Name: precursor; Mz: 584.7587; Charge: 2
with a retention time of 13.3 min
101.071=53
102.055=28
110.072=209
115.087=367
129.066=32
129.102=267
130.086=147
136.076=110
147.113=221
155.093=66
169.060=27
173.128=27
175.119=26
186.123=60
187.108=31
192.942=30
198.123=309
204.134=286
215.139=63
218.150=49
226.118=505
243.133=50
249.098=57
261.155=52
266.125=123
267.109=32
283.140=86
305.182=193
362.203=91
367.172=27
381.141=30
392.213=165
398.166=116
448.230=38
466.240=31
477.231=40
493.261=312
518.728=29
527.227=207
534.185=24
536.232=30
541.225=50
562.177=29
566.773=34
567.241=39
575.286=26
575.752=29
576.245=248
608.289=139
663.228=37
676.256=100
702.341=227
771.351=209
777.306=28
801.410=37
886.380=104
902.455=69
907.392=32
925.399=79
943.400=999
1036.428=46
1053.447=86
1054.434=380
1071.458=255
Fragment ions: 101.071 imm(Q); 129.102 y1-H2O; 130.086 y1-NH3; 136.076 imm(Y); 147.113 y1; 186.123 y2-H2O; 187.108 y2-NH3; 198.123 a2; 204.134 y2; 226.118 b2; 283.140 b3; 305.182 y3; 381.141 b4-NH3; 392.213 y4; 398.166 b4; 493.261 y5; 527.227 y10-H2O(2+); 536.232 y10(2+); 575.752 p-H2O(2+); 576.245 p-NH3(2+); 608.289 y6; 676.256 b6; 771.351 y7; 777.306 b7; 886.380 y8; 943.400 y9; 1053.447 y10-H2O; 1054.434 y10-NH3; 1071.458 y10
Ranking:
* PQGDYDTSTGK (very high)
Formula: C48H73N13O21
Bonds covered: 10 of 10
Protein: Complement C1q subcomponent subunit C (C1QC, P02747)

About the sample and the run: Biological source: Homo sapiens. The spectra were recorded with HCD fragmentation.